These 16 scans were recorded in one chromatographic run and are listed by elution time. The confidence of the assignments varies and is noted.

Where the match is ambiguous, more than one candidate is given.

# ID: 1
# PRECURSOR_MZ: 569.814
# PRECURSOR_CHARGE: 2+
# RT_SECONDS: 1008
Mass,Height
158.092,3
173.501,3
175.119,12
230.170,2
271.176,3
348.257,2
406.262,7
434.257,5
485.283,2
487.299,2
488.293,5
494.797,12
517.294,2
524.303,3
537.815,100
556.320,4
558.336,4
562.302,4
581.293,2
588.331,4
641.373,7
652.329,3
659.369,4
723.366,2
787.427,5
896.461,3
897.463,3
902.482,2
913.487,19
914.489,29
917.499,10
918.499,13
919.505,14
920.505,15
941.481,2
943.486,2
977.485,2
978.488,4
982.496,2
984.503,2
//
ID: (tmtpro)-EM(ox)AAQLR - 80%; else (tmtpro)-EM(ox)AAQIR - 5%
Fragment assignments, assuming the first: 158.092 = y1-NH3; 175.119 = y1; 271.176 = y2-NH3; 406.262 = a1; 434.257 = b1; 487.299 = y4; 517.294 = b2-CH4SO; 537.815 = parent-CH4SO++; 558.336 = y5; 581.293 = b2; 588.331 = b3-CH4SO; 641.373 = y6-CH4SO; 652.329 = b3; 659.369 = b4-CH4SO; 723.366 = b4; 787.427 = b5-CH4SO

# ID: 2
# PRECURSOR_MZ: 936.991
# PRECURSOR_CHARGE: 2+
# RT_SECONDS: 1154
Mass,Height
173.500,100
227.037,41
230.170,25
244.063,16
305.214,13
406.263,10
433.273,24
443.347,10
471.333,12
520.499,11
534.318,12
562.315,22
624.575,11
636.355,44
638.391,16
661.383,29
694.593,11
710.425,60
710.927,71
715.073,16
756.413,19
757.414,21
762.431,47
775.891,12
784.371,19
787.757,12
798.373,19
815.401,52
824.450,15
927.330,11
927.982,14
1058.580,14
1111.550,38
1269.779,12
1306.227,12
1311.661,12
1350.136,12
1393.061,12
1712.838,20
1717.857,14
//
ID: (tmtpro)-QEVTPAQPPGSSSQR - 90%
Modifications: a TMTpro tag on the N-terminus; Bonds covered: 5 of 14; Residues the ladder does not order: P5-Q7, P8-R15
Fragment assignments: 305.214 = whole tag; 433.273 = b1; 534.318 = a2; 562.315 = b2; 661.383 = b3; 762.431 = b4; 798.373 = y8-NH3; 815.401 = y8; 927.982 = parent-H2O++; 1058.580 = b7; 1111.550 = y11; 1311.661 = y13

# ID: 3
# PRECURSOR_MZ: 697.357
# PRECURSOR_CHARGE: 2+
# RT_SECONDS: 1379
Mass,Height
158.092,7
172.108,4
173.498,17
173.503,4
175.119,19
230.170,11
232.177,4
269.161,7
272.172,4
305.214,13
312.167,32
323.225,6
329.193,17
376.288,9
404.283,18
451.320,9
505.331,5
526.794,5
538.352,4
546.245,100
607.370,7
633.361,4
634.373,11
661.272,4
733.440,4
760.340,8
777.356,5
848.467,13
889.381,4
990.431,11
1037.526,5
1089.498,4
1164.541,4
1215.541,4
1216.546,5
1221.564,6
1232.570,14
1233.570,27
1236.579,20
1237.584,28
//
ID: (tmtpro)-VTEVDGC(cam)PGR - 99%
Modifications: a TMTpro tag on the N-terminus and carbamidomethylation on C7; Bonds covered: 7 of 9; Residues the ladder does not order: G6-C7, P8-G9
Fragment assignments: 158.092 = y1-NH3; 175.119 = y1; 305.214 = whole tag; 312.167 = y3-NH3; 329.193 = y3; 376.288 = a1; 404.283 = b1; 505.331 = b2; 546.245 = y5; 634.373 = b3; 661.272 = y6; 733.440 = b4; 760.340 = y7; 848.467 = b5; 889.381 = y8; 990.431 = y9

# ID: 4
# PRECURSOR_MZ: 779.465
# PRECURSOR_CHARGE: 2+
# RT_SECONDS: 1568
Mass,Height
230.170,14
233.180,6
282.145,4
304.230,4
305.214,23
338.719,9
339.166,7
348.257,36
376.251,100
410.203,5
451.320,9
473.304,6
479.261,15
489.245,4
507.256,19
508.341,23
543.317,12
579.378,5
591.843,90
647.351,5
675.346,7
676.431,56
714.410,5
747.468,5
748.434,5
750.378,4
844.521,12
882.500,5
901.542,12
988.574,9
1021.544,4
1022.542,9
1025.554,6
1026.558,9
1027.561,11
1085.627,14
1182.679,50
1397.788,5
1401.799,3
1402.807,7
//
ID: (tmtpro)-APPSGPAPAGK(tmtpro) - 99%
Modifications: a TMTpro tag on the N-terminus and a TMTpro tag on K11; Bonds covered: 10 of 10; Residues the ladder does not order: none
Fragment assignments: 282.145 = internal-PPS; 305.214 = whole tag; 339.166 = internal-PPSG; 348.257 = a1; 376.251 = b1; 410.203 = internal-PSGPA; 451.320 = y1; 473.304 = b2; 507.256 = internal-PPSGPA; 508.341 = y2; 543.317 = y9++; 579.378 = y3; 591.843 = y10++; 676.431 = y4; 714.410 = b5; 747.468 = y5; 844.521 = y6; 882.500 = b7; 901.542 = y7; 988.574 = y8; 1085.627 = y9; 1182.679 = y10

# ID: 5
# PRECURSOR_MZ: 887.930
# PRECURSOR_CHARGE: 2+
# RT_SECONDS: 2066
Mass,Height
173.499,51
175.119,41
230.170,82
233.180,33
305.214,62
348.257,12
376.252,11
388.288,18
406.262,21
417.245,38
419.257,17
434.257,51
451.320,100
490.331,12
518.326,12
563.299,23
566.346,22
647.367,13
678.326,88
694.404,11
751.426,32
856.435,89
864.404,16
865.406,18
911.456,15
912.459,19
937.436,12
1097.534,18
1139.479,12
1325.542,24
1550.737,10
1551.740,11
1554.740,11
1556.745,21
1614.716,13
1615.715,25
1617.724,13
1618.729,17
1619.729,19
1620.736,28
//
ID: (tmtpro)-EEDWC(cam)GGADK(tmtpro) - 99%
Modifications: a TMTpro tag on the N-terminus, carbamidomethylation on C5 and a TMTpro tag on K10; Bonds covered: 8 of 9; Residues the ladder does not order: G7-A8
Fragment assignments: 305.214 = whole tag; 406.262 = a1; 434.257 = b1; 451.320 = y1; 563.299 = b2; 566.346 = y2; 678.326 = b3; 694.404 = y4; 751.426 = y5; 864.404 = b4; 865.406 = b4 M+1; 911.456 = y6; 1097.534 = y7

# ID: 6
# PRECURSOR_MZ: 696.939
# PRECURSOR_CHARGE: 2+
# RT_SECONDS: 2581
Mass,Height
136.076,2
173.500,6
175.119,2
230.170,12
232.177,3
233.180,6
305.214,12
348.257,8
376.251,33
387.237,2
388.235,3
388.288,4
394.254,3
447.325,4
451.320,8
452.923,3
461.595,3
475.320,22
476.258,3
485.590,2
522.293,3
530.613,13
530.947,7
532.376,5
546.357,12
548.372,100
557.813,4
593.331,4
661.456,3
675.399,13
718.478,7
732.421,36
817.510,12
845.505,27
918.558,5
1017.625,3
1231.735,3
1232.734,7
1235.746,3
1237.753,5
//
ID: (tmtpro)-AVAEGIPK(tmtpro) - 99%
Modifications: a TMTpro tag on the N-terminus and a TMTpro tag on K8; Bonds covered: 7 of 7; Residues the ladder does not order: none
Fragment assignments: 305.214 = whole tag; 348.257 = a1; 376.251 = b1; 447.325 = a2; 451.320 = y1; 475.320 = b2; 546.357 = b3; 548.372 = y2; 661.456 = y3; 675.399 = b4; 718.478 = y4; 732.421 = b5; 817.510 = a6; 845.505 = b6; 918.558 = y6; 1017.625 = y7

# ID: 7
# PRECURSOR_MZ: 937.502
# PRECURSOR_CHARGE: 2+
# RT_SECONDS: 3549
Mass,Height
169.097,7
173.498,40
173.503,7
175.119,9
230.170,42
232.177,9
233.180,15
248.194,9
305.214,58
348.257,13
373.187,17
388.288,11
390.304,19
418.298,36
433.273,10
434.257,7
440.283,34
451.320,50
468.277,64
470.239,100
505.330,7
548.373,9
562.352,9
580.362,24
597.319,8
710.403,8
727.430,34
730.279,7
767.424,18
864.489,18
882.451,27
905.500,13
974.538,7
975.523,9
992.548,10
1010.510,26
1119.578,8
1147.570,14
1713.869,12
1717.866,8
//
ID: (tmtpro)-ISFDDQHFEK(tmtpro) - 99%
Modifications: a TMTpro tag on the N-terminus and a TMTpro tag on K10; Bonds covered: 8 of 9; Residues the ladder does not order: F3-D4
Fragment assignments: 305.214 = whole tag; 390.304 = a1; 418.298 = b1; 451.320 = y1; 505.330 = b2; 562.352 = y2-H2O; 580.362 = y2; 710.403 = y3-NH3; 727.430 = y3; 767.424 = b4; 864.489 = y4; 882.451 = b5; 974.538 = y5-H2O; 975.523 = y5-NH3; 992.548 = y5; 1010.510 = b6; 1119.578 = a7; 1147.570 = b7

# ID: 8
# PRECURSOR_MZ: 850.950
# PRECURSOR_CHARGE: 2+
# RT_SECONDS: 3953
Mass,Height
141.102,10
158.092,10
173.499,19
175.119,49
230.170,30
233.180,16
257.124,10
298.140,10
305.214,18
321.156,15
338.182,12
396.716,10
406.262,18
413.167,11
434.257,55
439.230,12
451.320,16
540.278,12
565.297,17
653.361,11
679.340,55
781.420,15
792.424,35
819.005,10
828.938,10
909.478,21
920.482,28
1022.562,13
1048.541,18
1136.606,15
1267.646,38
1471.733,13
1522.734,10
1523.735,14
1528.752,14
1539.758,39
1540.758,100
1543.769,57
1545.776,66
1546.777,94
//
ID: (tmtpro)-EMNIQQLTTYR - 99%
Modifications: a TMTpro tag on the N-terminus; Bonds covered: 10 of 10; Residues the ladder does not order: none
Fragment assignments: 158.092 = y1-NH3; 175.119 = y1; 257.124 = internal-QQ; 305.214 = whole tag; 321.156 = y2-NH3; 338.182 = y2; 406.262 = a1; 434.257 = b1; 439.230 = y3; 540.278 = y4; 565.297 = b2; 653.361 = y5; 679.340 = b3; 781.420 = y6; 792.424 = b4; 909.478 = y7; 920.482 = b5; 1022.562 = y8; 1048.541 = b6; 1136.606 = y9; 1267.646 = y10

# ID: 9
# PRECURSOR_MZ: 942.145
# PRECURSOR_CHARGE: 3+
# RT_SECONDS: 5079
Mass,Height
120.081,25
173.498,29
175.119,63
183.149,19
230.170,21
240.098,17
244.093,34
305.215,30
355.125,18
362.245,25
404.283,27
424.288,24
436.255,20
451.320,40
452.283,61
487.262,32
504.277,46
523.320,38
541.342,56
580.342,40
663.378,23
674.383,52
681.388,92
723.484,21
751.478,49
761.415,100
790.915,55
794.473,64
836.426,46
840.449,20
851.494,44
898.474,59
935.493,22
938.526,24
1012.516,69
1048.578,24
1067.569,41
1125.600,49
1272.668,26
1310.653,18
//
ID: (tmtpro)-FAGTLGSEQDQNFLNHSGISLER - 99%
Modifications: a TMTpro tag on the N-terminus; Bonds covered: 17 of 22; Residues the ladder does not order: Q9-D10, Q11-N12, G18-I19, S20-E22
Fragment assignments: 120.081 = F immonium; 175.119 = y1; 244.093 = internal-QD; 305.215 = whole tag; 424.288 = a1; 452.283 = b1; 504.277 = y4; 523.320 = b2; 580.342 = b3; 663.378 = b4-H2O; 674.383 = y6; 681.388 = b4; 761.415 = y7; 794.473 = b5; 851.494 = b6; 898.474 = y8; 938.526 = b7; 1012.516 = y9; 1067.569 = b8; 1125.600 = y10; 1272.668 = y11; 1310.653 = b10

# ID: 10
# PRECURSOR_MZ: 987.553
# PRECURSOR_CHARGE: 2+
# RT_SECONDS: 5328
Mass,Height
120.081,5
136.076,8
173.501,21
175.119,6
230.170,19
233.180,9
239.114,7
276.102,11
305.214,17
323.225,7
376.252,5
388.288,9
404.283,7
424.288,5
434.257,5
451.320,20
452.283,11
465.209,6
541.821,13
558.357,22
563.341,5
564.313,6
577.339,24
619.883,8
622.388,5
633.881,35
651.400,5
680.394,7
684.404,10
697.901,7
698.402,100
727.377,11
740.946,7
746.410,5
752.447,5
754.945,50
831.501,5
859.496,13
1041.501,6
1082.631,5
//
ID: (tmtpro)-FIDEINSVTAEK(tmtpro) - 90%
Modifications: a TMTpro tag on the N-terminus and a TMTpro tag on K12; Bonds covered: 5 of 11; Residues the ladder does not order: I2-D3, E4-V8, A10-E11
Fragment assignments: 120.081 = F immonium; 305.214 = whole tag; 424.288 = a1; 451.320 = y1; 452.283 = b1; 563.341 = y2-NH3; 651.400 = y3; 680.394 = b3; 752.447 = y4

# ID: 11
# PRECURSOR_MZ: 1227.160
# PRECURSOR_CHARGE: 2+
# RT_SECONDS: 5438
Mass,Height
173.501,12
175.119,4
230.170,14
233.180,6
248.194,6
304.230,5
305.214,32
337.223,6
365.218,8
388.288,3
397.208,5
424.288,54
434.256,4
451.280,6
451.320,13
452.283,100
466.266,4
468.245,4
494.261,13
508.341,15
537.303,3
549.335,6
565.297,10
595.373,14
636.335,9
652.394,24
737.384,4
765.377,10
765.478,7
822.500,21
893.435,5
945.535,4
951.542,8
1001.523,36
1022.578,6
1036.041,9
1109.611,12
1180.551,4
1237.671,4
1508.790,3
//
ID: (tmtpro)-FPPGLEAAEQSAEGLGSGK(tmtpro) - 99%
Modifications: a TMTpro tag on the N-terminus and a TMTpro tag on K19; Bonds covered: 13 of 18; Residues the ladder does not order: P3-E6, A7-E9
Fragment assignments: 305.214 = whole tag; 365.218 = internal-PPGL; 397.208 = internal-PGLE; 424.288 = a1; 451.320 = y1; 452.283 = b1; 468.245 = internal-PGLEA; 494.261 = internal-PPGLE; 508.341 = y2; 549.335 = b2; 565.297 = internal-PPGLEA; 595.373 = y3; 652.394 = y4; 765.478 = y5; 822.500 = y6; 945.535 = b6; 951.542 = y7; 1001.523 = y18++; 1022.578 = y8; 1109.611 = y9; 1237.671 = y10; 1508.790 = y13

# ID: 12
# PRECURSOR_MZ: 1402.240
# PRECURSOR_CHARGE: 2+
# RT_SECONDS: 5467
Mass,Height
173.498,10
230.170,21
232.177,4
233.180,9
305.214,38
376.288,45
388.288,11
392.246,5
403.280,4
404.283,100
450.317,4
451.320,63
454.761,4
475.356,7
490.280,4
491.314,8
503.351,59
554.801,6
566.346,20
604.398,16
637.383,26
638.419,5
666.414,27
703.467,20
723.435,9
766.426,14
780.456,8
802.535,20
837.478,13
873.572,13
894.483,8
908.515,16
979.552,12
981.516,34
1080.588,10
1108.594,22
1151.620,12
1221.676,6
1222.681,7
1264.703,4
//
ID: (tmtpro)-VVYGGGAAEISC(cam)ALAVSQEADK(tmtpro) - 99%
Modifications: a TMTpro tag on the N-terminus, carbamidomethylation on C12 and a TMTpro tag on K22; Bonds covered: 19 of 21; Residues the ladder does not order: S11-A13
Fragment assignments: 305.214 = whole tag; 376.288 = a1; 404.283 = b1; 451.320 = y1; 475.356 = a2; 503.351 = b2; 566.346 = y2; 637.383 = y3; 638.419 = a3; 666.414 = b3; 723.435 = b4; 766.426 = y4; 780.456 = b5; 837.478 = b6; 894.483 = y5; 908.515 = b7; 979.552 = b8; 981.516 = y6; 1080.588 = y7; 1108.594 = b9; 1151.620 = y8; 1221.676 = b10; 1222.681 = b10 M+1; 1264.703 = y9

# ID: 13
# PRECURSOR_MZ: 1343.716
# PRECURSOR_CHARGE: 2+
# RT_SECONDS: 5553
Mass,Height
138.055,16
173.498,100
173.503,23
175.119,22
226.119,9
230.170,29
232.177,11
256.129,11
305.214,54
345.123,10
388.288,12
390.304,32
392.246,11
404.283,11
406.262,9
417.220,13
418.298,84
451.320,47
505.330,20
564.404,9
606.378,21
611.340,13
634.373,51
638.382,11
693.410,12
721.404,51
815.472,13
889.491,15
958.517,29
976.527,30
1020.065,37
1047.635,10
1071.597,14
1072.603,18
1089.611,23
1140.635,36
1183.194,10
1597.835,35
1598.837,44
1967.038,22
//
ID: (tmtpro)-LSESPASLPSC(cam)LPVETALINQR - 99%
Modifications: a TMTpro tag on the N-terminus and carbamidomethylation on C11; Bonds covered: 11 of 21; Residues the ladder does not order: P5-A6, P9-L12, P13-E15, T16-I19, N20-Q21
Fragment assignments: 175.119 = y1; 256.129 = internal-SPA; 305.214 = whole tag; 345.123 = internal-PSC(cam); 390.304 = a1; 417.220 = y3; 418.298 = b1; 505.330 = b2; 606.378 = a3; 611.340 = internal-PVETAL; 634.373 = b3; 693.410 = a4; 721.404 = b4; 815.472 = y7; 889.491 = b6; 958.517 = b7-H2O; 976.527 = b7; 1071.597 = b8-H2O; 1072.603 = b8-H2O M+1; 1089.611 = b8; 1140.635 = y10; 1597.835 = y14; 1598.837 = y14 M+1

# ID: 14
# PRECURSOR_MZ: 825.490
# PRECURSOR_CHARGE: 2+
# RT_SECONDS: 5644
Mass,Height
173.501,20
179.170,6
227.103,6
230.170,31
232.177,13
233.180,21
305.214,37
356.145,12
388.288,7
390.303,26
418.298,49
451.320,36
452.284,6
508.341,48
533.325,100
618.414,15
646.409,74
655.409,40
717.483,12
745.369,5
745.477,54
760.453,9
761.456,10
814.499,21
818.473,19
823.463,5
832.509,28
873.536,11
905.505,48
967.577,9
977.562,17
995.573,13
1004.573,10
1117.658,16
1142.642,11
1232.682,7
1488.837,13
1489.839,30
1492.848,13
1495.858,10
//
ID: (tmtpro)-LDLVSYFGK(tmtpro) - 99%
Modifications: a TMTpro tag on the N-terminus and a TMTpro tag on K9; Bonds covered: 8 of 8; Residues the ladder does not order: none
Fragment assignments: 305.214 = whole tag; 390.303 = a1; 418.298 = b1; 451.320 = y1; 508.341 = y2; 533.325 = b2; 618.414 = a3; 646.409 = b3; 655.409 = y3; 717.483 = a4; 745.477 = b4; 814.499 = b5-H2O; 818.473 = y4; 832.509 = b5; 905.505 = y5; 967.577 = a6; 977.562 = b6-H2O; 995.573 = b6; 1004.573 = y6; 1117.658 = y7; 1142.642 = b7; 1232.682 = y8

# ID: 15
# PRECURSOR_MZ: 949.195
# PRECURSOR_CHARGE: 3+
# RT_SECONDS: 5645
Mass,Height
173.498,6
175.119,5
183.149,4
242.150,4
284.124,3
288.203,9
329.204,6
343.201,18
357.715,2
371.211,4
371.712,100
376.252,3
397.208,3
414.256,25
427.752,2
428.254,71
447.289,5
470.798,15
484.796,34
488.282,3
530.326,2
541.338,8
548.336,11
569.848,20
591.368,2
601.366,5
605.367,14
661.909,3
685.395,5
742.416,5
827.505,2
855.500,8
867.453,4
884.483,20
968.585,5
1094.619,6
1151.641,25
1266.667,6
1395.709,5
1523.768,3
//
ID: (tmtpro)-AATHGLILGALQEDGPLPGELAELR - 99%
Modifications: a TMTpro tag on the N-terminus; Bonds covered: 20 of 24; Residues the ladder does not order: P16-L17, P18-E20, A22-E23
Fragment assignments: 175.119 = y1; 242.150 = internal-LQ; 284.124 = internal-PGE; 288.203 = y2; 343.201 = b4++; 371.712 = b5++; 376.252 = b1; 397.208 = internal-LPGE; 428.254 = b6++; 447.289 = b2; 484.796 = b7++; 488.282 = y4; 530.326 = b3-H2O; 541.338 = b8++; 548.336 = b3; 569.848 = b9++; 601.366 = y5; 605.367 = b10++; 661.909 = b11++; 685.395 = b4; 742.416 = b5; 827.505 = a6; 855.500 = b6; 867.453 = y8-NH3; 884.483 = y8; 968.585 = b7; 1094.619 = y10; 1151.641 = y11; 1266.667 = y12; 1395.709 = y13; 1523.768 = y14

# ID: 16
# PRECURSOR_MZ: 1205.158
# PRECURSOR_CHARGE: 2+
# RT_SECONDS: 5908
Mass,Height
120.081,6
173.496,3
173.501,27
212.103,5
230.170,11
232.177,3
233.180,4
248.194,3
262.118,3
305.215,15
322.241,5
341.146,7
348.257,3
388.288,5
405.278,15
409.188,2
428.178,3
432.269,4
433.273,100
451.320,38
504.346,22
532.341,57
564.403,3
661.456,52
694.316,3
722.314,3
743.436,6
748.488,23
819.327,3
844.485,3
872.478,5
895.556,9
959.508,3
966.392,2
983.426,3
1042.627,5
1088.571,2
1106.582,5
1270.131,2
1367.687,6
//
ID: (tmtpro)-QVPNESFFNFFSPLK(tmtpro) - 99%
Modifications: a TMTpro tag on the N-terminus and a TMTpro tag on K15; Bonds covered: 12 of 14; Residues the ladder does not order: P3-N4, F8-N9
Fragment assignments: 120.081 = F immonium; 212.103 = internal-PN; 262.118 = internal-FN; 305.215 = whole tag; 341.146 = internal-PNE; 405.278 = a1; 409.188 = internal-FFN; 428.178 = internal-PNES; 433.273 = b1; 451.320 = y1; 504.346 = a2; 532.341 = b2; 564.403 = y2; 661.456 = y3; 722.314 = internal-PNESFF; 743.436 = b4; 748.488 = y4; 844.485 = a5; 872.478 = b5; 895.556 = y5; 959.508 = b6; 1042.627 = y6; 1088.571 = b7-H2O; 1106.582 = b7; 1367.687 = b9

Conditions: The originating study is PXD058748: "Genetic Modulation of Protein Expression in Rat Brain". Organism: Rattus norvegicus. Recorded for this sample: material: whole brain. Peptides were produced with trypsin as the protease. These are HCD spectra acquired on Orbitrap Fusion.